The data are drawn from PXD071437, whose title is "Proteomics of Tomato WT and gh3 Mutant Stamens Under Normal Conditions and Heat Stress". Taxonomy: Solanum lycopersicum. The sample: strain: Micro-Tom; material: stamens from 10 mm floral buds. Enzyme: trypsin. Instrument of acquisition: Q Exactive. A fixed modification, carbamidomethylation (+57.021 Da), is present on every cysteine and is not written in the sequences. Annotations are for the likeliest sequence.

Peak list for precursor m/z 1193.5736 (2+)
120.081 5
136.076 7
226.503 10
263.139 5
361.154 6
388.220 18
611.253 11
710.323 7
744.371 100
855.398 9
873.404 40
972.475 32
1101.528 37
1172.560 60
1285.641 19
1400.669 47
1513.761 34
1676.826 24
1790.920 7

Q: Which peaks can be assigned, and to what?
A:
136.076  Y immonium
263.139  b2
361.154  internal SCL
388.220  y4
710.323  b6
744.371  y7
855.398  y8-18
873.404  y8
972.475  y9
1101.528  y10
1172.560  y11
1285.641  y12
1400.669  y13
1513.761  y14
1676.826  y15

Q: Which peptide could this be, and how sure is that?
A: VYSSCLYLDLAEVEPCVSGPK, high

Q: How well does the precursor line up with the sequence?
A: Calculated m/z: 1193.5689; error: +3.9 ppm.

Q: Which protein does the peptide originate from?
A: Aconitate hydratase (LOC101248455, A0A3Q7J2T1), residues 441 to 461.